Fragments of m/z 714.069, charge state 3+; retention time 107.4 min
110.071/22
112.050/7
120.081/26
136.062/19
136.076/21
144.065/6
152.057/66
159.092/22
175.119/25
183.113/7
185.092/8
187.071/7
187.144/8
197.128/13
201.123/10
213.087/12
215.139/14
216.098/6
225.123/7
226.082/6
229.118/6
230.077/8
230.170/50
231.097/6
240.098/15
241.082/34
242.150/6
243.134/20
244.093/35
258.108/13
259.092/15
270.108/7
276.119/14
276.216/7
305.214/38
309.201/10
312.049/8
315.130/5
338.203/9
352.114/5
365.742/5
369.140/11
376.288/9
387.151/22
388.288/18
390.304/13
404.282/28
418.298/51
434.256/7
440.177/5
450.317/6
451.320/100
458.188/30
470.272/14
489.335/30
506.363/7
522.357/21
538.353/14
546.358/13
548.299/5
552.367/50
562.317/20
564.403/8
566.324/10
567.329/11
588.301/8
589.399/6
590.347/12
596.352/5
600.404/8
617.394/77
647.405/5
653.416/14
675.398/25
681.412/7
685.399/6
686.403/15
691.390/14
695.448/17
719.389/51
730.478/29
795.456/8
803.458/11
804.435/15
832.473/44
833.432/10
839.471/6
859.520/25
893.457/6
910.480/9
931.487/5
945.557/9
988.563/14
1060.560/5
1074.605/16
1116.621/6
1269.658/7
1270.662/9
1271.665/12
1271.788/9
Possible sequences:
* [TMTpro]-IGDEILEINGETTK[TMTpro], probability 0.99
Mods: a TMTpro tag on the N-terminus and a TMTpro tag on K14
Monoisotopic mass: 2139.1920 Da
Intensity explained: 25%
Bonds covered: 10 of 13
Residues whose order the peaks leave open: G2-D3, I8-N9, G10-E11
Annotation: 451.320 [y1]; 719.389 [b4]; 418.298 [b1]; 552.367 [y2]; 832.473 [b5]; 305.214 [intact tag]; 1074.605 [b7]; 691.390 [a4]; 653.416 [y3]; 390.304 [a1]; 590.347 [b3]; 945.557 [b6]; 839.471 [y5]
Looks chimeric with: [TMTpro]-IAQLEEQLDNETK[TMTpro] [z=3] - 489.335 [b2]; 617.394 [b3]; 681.412 [y3]; 730.478 [b4]; 795.456 [y4]; 859.520 [b5]; 910.480 [y5]; 988.563 [b6]; 1116.621 [b7]

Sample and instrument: Sample species: Homo sapiens. Digestion: trypsin. Spectra were recorded on Orbitrap Exploris 480 using HCD fragmentation.